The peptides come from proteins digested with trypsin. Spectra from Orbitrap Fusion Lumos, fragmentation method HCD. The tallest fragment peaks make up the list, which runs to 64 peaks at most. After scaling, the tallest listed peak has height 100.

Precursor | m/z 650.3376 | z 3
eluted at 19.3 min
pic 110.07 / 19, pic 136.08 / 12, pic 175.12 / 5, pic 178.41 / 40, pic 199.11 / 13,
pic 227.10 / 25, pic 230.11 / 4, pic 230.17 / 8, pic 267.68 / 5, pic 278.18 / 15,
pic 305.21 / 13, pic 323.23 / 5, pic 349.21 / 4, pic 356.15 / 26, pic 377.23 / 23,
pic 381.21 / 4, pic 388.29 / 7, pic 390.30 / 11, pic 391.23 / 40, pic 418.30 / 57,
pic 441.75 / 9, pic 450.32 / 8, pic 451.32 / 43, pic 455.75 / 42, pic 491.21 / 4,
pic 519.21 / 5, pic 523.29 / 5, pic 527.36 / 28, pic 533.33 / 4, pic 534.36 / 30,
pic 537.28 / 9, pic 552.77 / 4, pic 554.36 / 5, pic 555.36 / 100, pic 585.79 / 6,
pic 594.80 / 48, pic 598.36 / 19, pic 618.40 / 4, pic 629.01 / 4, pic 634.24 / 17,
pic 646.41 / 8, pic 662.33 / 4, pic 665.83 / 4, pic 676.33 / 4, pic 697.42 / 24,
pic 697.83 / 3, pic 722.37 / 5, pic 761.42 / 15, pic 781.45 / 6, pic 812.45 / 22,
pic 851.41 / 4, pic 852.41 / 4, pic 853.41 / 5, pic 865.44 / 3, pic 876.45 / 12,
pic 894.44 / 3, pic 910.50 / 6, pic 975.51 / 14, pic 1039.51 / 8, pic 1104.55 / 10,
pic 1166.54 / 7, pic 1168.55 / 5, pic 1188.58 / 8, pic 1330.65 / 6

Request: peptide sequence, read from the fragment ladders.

Precursor m/z = 650.3376, charge = 3+, neutral mass = 1947.991 Da.

y-ion series, C-terminus onward, starting at 19.018 (water plus a proton):
y1 451.32: +432.30 = K(+304.21)
y2 598.36: +147.04 = M(+15.99)
y3 761.42: +163.06 = Y
y4 876.45: +115.03 = D
y5 1039.51: +163.06 = Y
y6 1168.55: +129.04 = E
The whole peptide (MH+) lies 780.45 above the last y ion, matching a gap of unknown composition

From a start of one proton (1.007), the b ions read from the N-terminal end:
b1 418.30: +417.29 = L/I with the terminal +304.21
b2 555.36: +137.06 = H
b4 781.45: +226.09 = a gap, perhaps E + P
b5 910.50: +129.05 = E
b7 1188.58: +278.08 = a gap, perhaps D + Y, or M + M(+15.99)
Going from the last b ion to the whole peptide (MH+ minus water): 742.41 = a gap of unknown composition

Result: (tmtpro)-LH[226.09]EYDYM(ox)K(tmtpro), incomplete where a mass is shown. L = Leu or Ile.

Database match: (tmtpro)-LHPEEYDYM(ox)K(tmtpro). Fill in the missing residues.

Gap 226.09 -> PE (226.095)
Peptide mass: 1947.990 Da (calculated).

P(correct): 0.99
What each peak is: 451.32 (y1), 598.36 (y2), 761.42 (y3), 381.21 (y3^2), 876.45 (y4), 1039.51 (y5), 1168.55 (y6), 697.83 (y8^2), 418.30 (b1), 555.36 (b2), 278.18 (b2^2), 781.45 (b4), 391.23 (b4^2), 910.50 (b5), 455.75 (b5^2), 537.28 (b6^2), 1188.58 (b7), 594.80 (b7^2), 676.33 (b8^2), 534.36 (y2-CH4SO), 697.42 (y3-CH4SO), 349.21 (y3-CH4SO^2), 812.45 (y4-CH4SO), 975.51 (y5-CH4SO), 1104.55 (y6-CH4SO), 1330.65 (y8-CH4SO), 665.83 (y8-CH4SO^2), 585.79 (b7-H2O^2), 390.30 (a1), 527.36 (a2), 629.01 (prec-CH4SO^3), 199.11 (PE-CO internal), 227.10 (PE internal), 356.15 (PEE internal), 519.21 (PEEY internal), 634.24 (PEEYD internal), 110.07 (imm H), 136.08 (imm Y), 305.21 (tag ion)